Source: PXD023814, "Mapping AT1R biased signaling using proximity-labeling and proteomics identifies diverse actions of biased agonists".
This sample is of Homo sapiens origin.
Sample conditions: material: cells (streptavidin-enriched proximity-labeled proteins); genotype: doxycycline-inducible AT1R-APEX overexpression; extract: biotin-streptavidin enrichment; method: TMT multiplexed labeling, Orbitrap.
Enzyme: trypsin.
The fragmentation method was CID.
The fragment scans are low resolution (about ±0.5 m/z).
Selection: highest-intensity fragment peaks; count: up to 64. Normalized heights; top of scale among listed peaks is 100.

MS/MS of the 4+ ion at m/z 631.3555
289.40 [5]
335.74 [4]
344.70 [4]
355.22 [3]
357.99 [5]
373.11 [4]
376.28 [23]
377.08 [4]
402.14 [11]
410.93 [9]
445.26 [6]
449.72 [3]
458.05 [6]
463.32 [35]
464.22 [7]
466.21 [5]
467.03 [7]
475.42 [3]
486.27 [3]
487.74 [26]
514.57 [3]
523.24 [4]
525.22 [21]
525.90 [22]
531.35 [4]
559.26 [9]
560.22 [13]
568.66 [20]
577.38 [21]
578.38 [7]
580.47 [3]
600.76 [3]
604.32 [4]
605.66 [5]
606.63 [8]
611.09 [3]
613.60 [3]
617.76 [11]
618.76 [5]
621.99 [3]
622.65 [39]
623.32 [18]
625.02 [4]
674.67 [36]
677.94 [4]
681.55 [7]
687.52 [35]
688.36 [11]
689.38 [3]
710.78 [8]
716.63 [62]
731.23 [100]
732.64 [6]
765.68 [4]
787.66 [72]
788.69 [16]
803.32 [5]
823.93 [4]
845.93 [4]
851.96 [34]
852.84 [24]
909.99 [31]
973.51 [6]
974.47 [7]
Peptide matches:
- (tmt)-K(tmt)M(ox)EEEILLLEDQNSK(tmt)	99%
Chemical formula: C101[13C]12H191N22[15N]3O36S
Theoretical neutral mass: 2521.3918 Da
Explained intensity: 48%
Bond coverage: 9 of 14
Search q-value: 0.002
Protein's organism: Homo sapiens
Measured neutral mass: 2521.393 Da
Order not shown by the fragments: K1-I6
Peaks accounted for: 376.28 -> y1, 377.08 -> y1 isotope, 410.93 -> y5 2+, 445.26 -> y2-H2O, 463.32 -> y2, 464.22 -> y2 isotope, 559.26 -> y3-H2O or a1, 560.22 -> y3-NH3, 577.38 -> y3, 578.38 -> y3 isotope, 617.76 -> b6 2+, 674.67 -> b7 2+, 731.23 -> b8 2+, 787.66 -> b9 2+, 851.96 -> b10 2+, 909.99 -> b11 2+, 973.51 -> b12 2+